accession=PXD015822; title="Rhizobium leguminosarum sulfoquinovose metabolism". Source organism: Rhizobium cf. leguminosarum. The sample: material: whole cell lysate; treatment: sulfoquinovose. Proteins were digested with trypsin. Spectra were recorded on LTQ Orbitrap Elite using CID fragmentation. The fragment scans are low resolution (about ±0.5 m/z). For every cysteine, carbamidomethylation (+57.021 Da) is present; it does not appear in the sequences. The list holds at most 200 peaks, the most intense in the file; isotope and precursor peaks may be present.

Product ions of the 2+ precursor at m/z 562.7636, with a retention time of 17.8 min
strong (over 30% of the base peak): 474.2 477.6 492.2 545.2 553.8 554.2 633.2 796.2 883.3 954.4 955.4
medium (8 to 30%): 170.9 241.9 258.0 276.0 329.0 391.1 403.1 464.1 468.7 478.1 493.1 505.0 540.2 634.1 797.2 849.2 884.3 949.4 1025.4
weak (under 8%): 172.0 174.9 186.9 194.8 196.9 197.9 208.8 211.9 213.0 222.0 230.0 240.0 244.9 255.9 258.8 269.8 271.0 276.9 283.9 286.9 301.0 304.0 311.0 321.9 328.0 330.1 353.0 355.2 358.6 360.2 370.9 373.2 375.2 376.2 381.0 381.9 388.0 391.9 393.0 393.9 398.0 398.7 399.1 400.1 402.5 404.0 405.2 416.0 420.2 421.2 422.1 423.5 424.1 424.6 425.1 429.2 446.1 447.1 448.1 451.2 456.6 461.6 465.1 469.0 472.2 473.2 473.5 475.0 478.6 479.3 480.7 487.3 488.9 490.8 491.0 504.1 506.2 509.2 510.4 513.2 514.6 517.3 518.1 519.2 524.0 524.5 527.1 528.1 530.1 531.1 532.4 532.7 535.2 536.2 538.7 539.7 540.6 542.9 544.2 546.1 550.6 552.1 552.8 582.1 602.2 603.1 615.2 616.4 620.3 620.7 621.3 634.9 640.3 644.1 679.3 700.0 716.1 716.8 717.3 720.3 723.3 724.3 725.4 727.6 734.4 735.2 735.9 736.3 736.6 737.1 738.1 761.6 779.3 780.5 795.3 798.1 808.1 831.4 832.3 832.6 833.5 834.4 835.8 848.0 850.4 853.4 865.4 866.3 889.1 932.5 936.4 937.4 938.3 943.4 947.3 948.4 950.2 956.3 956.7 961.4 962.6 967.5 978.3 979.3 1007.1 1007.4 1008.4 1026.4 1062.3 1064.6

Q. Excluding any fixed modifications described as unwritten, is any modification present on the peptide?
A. No, there is none to report.

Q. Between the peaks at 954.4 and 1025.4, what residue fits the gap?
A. Between the peaks lies a gap of 71.0, matching alanine (A), for which the residue mass is 71.0.

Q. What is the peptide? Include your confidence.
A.
#1 VAASYAGNDEK, 99%

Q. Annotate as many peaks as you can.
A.
170.9  b2
241.9  b3
258.0  y2-H2O
276.0  y2
301.0  a4
311.0  b4-H2O
329.0  b4
391.1  y3
464.1  a5
468.7  y9-H2O++
474.2  b5-H2O
475.0  b5-H2O iso1
477.6  y9++
492.2  b5
493.1  b5 iso1
505.0  y4
544.2  y5-H2O
545.2  b6-H2O or y5-NH3
553.8  parent-H2O++
602.2  b7-H2O
620.3  b7
633.2  y6
634.1  y6 iso1
717.3  b8-NH3
796.2  y7
797.2  y7 iso1
849.2  b9
850.4  b9 iso1
883.3  y8
884.3  y8 iso1
936.4  y9-H2O
954.4  y9
955.4  y9 iso1
978.3  b10
1025.4  y10
1026.4  y10 iso1